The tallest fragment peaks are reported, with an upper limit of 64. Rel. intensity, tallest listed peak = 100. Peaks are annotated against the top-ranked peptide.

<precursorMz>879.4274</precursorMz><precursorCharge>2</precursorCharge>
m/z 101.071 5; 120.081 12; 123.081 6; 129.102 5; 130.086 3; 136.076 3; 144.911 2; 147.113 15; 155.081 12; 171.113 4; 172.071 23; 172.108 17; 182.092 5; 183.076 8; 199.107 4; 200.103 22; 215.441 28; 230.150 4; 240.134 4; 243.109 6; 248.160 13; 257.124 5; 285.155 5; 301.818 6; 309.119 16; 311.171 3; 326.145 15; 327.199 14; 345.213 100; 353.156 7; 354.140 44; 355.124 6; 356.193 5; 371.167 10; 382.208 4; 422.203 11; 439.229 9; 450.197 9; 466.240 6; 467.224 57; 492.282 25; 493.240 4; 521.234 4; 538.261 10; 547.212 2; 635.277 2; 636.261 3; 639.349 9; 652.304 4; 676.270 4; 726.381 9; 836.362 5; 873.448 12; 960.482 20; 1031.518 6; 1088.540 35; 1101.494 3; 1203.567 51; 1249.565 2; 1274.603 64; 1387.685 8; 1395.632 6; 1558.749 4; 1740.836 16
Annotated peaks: {"147.113": "y1", "248.160": "y2", "345.213": "y3", "492.282": "y4", "639.349": "y5", "726.381": "y6", "873.448": "y7", "960.482": "y8", "1031.518": "y9", "1088.540": "y10", "1203.567": "y11", "1274.603": "y12", "1387.685": "y13", "1558.749": "y15", "200.103": "b2", "257.124": "b3", "371.167": "b4", "129.102": "y1-H2O", "130.086": "y1-NH3", "230.150": "y2-H2O", "327.199": "y3-H2O", "182.092": "b2-H2O", "183.076": "b2-NH3", "353.156": "b4-H2O", "354.140": "b4-NH3", "466.240": "b5-H2O", "467.224": "b5-NH3", "538.261": "b6-NH3", "652.304": "b7-H2O", "1101.494": "b12-H2O", "1395.632": "b14-H2O", "101.071": "a1", "172.108": "a2", "171.113": "internal PT-CO", "172.071": "internal GN", "199.107": "internal PT", "243.109": "internal AGN", "285.155": "internal GNL", "356.193": "internal AGNL", "120.081": "imm. F"}
First choice: QAGNLADGASFSFFPTK 0.99
Mods: none
Elemental formula: C80H116N20O25
Intensity explained: 79%
From protein: 3-amino-5-hydroxybenzoic acid synthase (slr1140, P73264)
Residues: 176-192
Protein's organism: Synechocystis sp.
Measured neutral mass: 1756.840 Da
Order not fixed by the main ion series: Q1-A2

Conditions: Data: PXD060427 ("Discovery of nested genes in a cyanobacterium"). The biological source of the sample is Synechocystis sp. PCC 6803. Digestion enzyme: trypsin. Instrument of acquisition: Q Exactive HF. The peak lists were processed by MaxQuant, which moves fragments of known charge to their 1+ m/z.